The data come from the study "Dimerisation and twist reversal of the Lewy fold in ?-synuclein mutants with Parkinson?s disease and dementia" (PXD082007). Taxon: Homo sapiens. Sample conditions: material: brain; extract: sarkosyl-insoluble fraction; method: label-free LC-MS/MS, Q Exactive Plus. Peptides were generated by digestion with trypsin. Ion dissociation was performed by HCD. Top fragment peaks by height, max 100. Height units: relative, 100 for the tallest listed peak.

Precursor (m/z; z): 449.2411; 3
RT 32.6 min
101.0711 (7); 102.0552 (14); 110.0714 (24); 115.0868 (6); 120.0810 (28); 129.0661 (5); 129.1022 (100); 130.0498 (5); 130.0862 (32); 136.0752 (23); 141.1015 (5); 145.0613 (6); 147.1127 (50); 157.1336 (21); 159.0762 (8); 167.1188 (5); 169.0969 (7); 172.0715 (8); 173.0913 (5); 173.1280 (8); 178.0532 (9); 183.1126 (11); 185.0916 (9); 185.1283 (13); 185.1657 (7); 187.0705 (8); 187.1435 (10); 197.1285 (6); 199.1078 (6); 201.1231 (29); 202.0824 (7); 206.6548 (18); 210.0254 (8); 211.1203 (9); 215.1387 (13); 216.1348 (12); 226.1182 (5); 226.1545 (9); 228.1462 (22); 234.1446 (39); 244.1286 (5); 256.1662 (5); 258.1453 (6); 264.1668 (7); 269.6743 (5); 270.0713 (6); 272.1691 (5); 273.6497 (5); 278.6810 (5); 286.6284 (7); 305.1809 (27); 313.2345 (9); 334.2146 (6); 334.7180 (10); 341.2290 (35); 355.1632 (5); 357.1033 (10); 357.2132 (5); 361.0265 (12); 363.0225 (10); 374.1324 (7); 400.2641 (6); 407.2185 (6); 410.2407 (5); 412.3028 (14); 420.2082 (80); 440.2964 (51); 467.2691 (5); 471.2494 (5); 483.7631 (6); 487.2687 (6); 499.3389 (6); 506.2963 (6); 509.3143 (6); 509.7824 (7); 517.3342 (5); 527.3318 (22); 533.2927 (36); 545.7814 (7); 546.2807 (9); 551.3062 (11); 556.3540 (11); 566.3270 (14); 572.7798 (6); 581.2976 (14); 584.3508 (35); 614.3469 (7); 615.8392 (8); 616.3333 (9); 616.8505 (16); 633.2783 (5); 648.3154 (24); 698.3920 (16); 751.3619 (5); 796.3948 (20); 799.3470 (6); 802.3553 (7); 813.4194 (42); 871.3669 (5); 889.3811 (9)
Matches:
1. ARIVSGNDLDASK - 99%
Modifications: none
Formula: C55H96N18O21
Monoisotopic mass: 1344.6997 Da
Bond coverage: 11 of 12
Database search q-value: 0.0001
Protein's organism: Homo sapiens
Neutral mass: 1344.701 Da
Stretches of unproven order: A1-R2
Identified fragments: 129.1022 (y1-H2O), 130.0862 (y1-NH3), 145.0613 (SG internal), 147.1127 (y1), 159.0762 (AS internal), 172.0715 (GN internal), 187.0705 (DA internal), 211.1203 (b2-NH3), 216.1348 (y2-H2O), 226.1182 (VSG-H2O internal), 228.1462 (b2), 234.1446 (y2), 244.1286 (VSG internal), 258.1453 (y5-H2O(2+)), 264.1668 (b5(2+)), 305.1809 (y3), 313.2345 (a3), 341.2290 (b3), 357.2132 (IVSG internal), 374.1324 (SGND internal), 407.2185 (b8(2+)), 412.3028 (a4), 420.2082 (y4), 440.2964 (b4), 509.3143 (b5-H2O), 527.3318 (b5), 533.2927 (y5), 556.3540 (a6), 584.3508 (b6), 648.3154 (y6), 698.3920 (b7), 796.3948 (b8-NH3), 802.3553 (y8-NH3), 813.4194 (b8), 889.3811 (y9-NH3)